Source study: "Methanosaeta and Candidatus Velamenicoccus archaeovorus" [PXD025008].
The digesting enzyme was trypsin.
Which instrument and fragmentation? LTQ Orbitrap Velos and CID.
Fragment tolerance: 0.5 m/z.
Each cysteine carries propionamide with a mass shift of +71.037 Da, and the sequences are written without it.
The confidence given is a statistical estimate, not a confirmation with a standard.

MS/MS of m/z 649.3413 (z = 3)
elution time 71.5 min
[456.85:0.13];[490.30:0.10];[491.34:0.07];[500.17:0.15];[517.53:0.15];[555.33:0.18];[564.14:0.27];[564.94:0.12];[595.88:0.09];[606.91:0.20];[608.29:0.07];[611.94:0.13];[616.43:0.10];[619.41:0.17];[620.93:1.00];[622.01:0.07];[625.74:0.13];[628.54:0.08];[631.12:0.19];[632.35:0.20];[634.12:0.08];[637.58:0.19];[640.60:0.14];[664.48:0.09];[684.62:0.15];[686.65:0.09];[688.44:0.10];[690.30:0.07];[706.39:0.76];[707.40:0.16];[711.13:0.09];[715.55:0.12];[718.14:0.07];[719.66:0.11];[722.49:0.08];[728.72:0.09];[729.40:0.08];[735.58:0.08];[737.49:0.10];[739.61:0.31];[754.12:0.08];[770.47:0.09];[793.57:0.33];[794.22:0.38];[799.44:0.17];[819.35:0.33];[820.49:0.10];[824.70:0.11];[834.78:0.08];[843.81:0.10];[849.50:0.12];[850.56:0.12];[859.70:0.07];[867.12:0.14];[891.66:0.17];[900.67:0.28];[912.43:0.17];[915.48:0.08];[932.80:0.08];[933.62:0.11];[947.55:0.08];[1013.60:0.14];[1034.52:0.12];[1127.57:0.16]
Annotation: 490.30 [y4], 619.41 [y5], 706.39 [y6], 819.35 [y7], 947.55 [y8], 1034.52 [y9], 799.44 [b7], 912.43 [b8], 456.85 [b8(2+)], 1127.57 [b10], 620.93 [b11(2+)], 664.48 [b12(2+)], 793.57 [b14(2+)], 900.67 [b16(2+)], 891.66 [b16-H2O(2+)], 707.40 [y6 M+1], 820.49 [y7 M+1]
Call: REDILGDISQISEETLK
P(correct): 99%
Modifications: none; Chemical formula: C82H140N22O32; Monoisotopic mass: 1945.0004 Da; Precursor error: +0.9 ppm; Matched intensity: 42%; Backbone bonds with an ion: 9 of 16; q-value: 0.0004; Observed mass: 1945.002 Da